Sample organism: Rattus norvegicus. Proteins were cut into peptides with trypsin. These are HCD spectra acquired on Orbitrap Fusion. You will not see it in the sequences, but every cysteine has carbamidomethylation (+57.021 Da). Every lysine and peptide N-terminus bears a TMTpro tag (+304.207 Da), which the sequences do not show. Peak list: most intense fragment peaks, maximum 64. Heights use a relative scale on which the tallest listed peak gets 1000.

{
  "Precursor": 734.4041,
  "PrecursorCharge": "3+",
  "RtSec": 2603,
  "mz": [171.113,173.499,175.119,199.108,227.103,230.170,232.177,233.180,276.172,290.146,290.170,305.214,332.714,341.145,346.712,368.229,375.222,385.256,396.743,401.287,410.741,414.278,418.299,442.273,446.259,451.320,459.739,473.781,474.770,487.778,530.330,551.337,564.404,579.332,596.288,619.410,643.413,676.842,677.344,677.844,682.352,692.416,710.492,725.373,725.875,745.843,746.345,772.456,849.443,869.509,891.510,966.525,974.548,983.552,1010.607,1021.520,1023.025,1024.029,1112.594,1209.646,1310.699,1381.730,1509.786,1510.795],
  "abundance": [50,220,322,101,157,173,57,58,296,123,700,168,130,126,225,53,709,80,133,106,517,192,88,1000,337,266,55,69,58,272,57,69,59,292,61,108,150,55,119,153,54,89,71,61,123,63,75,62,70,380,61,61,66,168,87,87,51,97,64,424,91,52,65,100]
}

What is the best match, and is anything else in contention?
HHLGAATPENPEIELLR
P(correct): 99%

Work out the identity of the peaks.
{"internal LG": 171.11, "y1": 175.12, "internal TP": 199.11, "internal PE": 227.10, "b2²⁺": 290.17, "cleaved tag": 305.21, "internal PEN": 341.15, "b3²⁺": 346.71, "b4²⁺": 375.22, "y3": 401.29, "b5²⁺": 410.74, "a1": 414.28, "b1": 442.27, "b6²⁺": 446.26, "b7-H2O²⁺": 487.78, "y4": 530.33, "a2": 551.34, "b2": 579.33, "y5": 643.41, "b3": 692.42, "y6": 772.46, "y7": 869.51, "b6": 891.51, "y8-NH3": 966.53, "b7-H2O": 974.55, "y8": 983.55, "y9": 1112.59, "y10": 1209.65, "y11": 1310.70, "y12": 1381.73, "y14": 1509.79, "y14+i": 1510.80}